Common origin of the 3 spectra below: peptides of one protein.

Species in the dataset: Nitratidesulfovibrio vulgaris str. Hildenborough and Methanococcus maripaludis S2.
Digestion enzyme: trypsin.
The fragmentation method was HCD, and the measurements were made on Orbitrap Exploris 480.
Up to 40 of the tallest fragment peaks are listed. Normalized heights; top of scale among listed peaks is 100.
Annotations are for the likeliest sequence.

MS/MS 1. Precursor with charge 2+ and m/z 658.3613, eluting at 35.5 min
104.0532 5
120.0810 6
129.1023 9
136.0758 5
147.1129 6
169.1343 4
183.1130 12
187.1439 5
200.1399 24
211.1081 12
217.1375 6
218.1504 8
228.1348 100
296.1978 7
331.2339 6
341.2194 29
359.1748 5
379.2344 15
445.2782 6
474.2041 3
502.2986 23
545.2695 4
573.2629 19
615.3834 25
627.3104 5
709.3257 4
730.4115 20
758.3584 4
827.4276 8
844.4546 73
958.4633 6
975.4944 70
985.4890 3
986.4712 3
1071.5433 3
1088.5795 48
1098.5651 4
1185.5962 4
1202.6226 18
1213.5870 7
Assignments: 104.0532 (immonium M), 129.1023 (y1-H2O), 147.1129 (y1), 200.1399 (a2), 211.1081 (b2-NH3), 218.1504 (y2), 228.1348 (b2), 331.2339 (y3), 341.2194 (b3), 359.1748 (internal NLM), 445.2782 (y4), 474.2041 (internal LMND), 502.2986 (y5), 615.3834 (y6), 730.4115 (y7), 827.4276 (y8-NH3), 844.4546 (y8), 958.4633 (y9-NH3), 975.4944 (y9), 1071.5433 (y10-NH3), 1088.5795 (y10), 1098.5651 (b10), 1185.5962 (y11-NH3), 1202.6226 (y11)
Proposed sequence: INLMNDLGNLAK (confidence 0.99)

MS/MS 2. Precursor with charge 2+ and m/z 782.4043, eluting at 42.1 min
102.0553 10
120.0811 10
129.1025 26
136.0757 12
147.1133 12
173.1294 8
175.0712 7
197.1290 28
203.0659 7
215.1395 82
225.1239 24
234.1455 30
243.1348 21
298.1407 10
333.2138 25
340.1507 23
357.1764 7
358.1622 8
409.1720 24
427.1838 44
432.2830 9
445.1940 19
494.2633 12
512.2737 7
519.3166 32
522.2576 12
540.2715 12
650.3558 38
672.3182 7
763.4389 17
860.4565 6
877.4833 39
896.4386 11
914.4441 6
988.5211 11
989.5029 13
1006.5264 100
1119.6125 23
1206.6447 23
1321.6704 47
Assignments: 102.0553 (a1), 129.1025 (y1-H2O), 147.1133 (y1), 175.0712 (internal DS-CO), 203.0659 (internal DS), 215.1395 (a2), 225.1239 (b2-H2O), 234.1455 (y2), 243.1348 (b2), 333.2138 (y3), 340.1507 (b3-H2O), 357.1764 (internal IEN), 358.1622 (b3), 427.1838 (b4-H2O), 432.2830 (y4), 445.1940 (b4), 519.3166 (y5), 540.2715 (b5-H2O), 650.3558 (y6), 763.4389 (y7), 860.4565 (y8-NH3), 877.4833 (y8), 896.4386 (b8-H2O), 914.4441 (b8), 988.5211 (y9-H2O), 989.5029 (y9-NH3), 1006.5264 (y9), 1119.6125 (y10), 1206.6447 (y11), 1321.6704 (y12)
Proposed sequence: EIDSIENLMSVVSK (confidence 0.99)

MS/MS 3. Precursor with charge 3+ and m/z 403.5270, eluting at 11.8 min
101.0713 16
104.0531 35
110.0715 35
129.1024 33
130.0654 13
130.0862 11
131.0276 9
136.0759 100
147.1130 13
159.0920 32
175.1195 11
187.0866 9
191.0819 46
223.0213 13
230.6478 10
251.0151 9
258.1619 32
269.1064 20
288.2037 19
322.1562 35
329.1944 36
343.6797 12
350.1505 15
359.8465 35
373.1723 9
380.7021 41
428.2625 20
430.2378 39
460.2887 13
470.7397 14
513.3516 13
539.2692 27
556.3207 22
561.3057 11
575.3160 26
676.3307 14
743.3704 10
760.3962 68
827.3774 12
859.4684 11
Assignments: 104.0531 (immonium M), 110.0715 (immonium H), 129.1024 (y1-H2O), 130.0862 (y1-NH3), 147.1130 (y1), 159.0920 (immonium W), 269.1064 (b2), 359.8465 (y8^3), 470.7397 (y7^2), 539.2692 (y8^2), 827.3774 (y6)
Proposed sequence: MHLNEHNWK (confidence 0.99)

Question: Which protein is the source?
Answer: HEAT repeat protein (MMP1033, Q6LYF8, Methanococcus maripaludis).

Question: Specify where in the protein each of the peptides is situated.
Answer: INLMNDLGNLAK (411-422), MHLNEHNWK (645-653), EIDSIENLMSVVSK (750-763).

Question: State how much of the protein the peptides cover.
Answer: 35 of 976 residues covered (4%).